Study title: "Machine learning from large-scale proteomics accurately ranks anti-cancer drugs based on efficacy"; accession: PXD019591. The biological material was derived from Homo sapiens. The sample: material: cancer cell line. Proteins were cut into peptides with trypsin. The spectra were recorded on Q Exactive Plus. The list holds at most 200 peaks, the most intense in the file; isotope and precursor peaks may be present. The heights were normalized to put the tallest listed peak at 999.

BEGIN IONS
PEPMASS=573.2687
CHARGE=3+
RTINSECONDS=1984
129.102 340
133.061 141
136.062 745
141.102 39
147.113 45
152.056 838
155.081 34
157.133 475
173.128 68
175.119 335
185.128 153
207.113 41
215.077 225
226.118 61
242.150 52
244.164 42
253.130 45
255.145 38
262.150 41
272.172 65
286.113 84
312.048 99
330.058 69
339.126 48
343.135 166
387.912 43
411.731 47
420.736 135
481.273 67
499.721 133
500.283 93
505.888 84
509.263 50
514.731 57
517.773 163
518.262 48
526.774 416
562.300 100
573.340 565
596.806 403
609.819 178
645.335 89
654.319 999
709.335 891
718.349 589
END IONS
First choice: ALQDS(ph)APDRPSPVER, probability 95%
Chemical formula: C68H113N22O28P
Matched intensity: 42%
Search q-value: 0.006
Species: Homo sapiens
Precursor neutral mass: 1716.784 Da
Stretches of unproven order: A1-L2, Q3-S5, P7-D8, R9-S11, P12-E14
Interpreted peaks:
| m/z | ion |
|---|---|
| 157.133 | a2 |
| 175.119 | y1 |
| 185.128 | b2 |
| 242.150 | int LQ |
| 411.731 | y7-H2O^2+ |
| 420.736 | y7^2+ |
| 500.283 | y4 |
| 517.773 | y9-H2O^2+ |
| 518.262 | y9-NH3^2+ |
| 526.774 | y9^2+ |
| 562.300 | y10^2+ |
| 596.806 | y11-H3PO4^2+ |
| 654.319 | y12-H3PO4^2+ |
| 718.349 | y13-H3PO4^2+ |